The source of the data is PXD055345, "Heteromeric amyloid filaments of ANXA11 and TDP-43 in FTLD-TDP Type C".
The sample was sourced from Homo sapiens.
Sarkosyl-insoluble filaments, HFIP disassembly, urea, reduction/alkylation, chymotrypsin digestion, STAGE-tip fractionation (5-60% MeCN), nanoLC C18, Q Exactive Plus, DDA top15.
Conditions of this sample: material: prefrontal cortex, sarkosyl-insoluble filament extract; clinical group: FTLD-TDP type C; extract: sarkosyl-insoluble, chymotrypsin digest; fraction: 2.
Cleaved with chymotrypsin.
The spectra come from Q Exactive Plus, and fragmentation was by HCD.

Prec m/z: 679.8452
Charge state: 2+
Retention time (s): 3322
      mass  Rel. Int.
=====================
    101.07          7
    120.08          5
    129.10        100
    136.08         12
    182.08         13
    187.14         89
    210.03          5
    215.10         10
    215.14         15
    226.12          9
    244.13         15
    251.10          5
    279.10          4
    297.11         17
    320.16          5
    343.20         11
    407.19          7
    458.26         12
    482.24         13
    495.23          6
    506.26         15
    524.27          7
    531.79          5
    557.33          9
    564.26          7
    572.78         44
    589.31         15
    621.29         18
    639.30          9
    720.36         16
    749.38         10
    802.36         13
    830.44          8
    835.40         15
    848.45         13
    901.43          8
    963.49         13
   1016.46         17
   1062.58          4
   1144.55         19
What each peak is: y1 +Y (182.08); y2 +D (297.11); y4 +KV (524.27); y5 +D (639.30); y6 +Y (802.36); y7 +V (901.43); y8 +D (1016.46); y9 +K (1144.55); y9^2 (572.78); b2 +TI (215.14); b4 +KD (458.26); b5 +V (557.33); b9 (1062.58); b9^2 (531.79); b10^2 +D (589.31); y2-H2O (279.10); y4-H2O (506.26); y5-H2O (621.29); y9-NH3^2 (564.26); a2 (187.14); internal-DV (215.10); internal-KD (244.13); internal-KDV (343.20); internal-YDK (407.19); imm(Y) (136.08)
Best match: TIKDVYDKVDY
Estimated probability: 0.99
Chemical formula: C62H95N13O21 | Calculated monoisotopic mass: 1357.6765 Da | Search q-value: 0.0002 | Protein: Flotillin-2 (FLOT2, Q14254) | Species: Homo sapiens | Precursor neutral mass: 1357.676 Da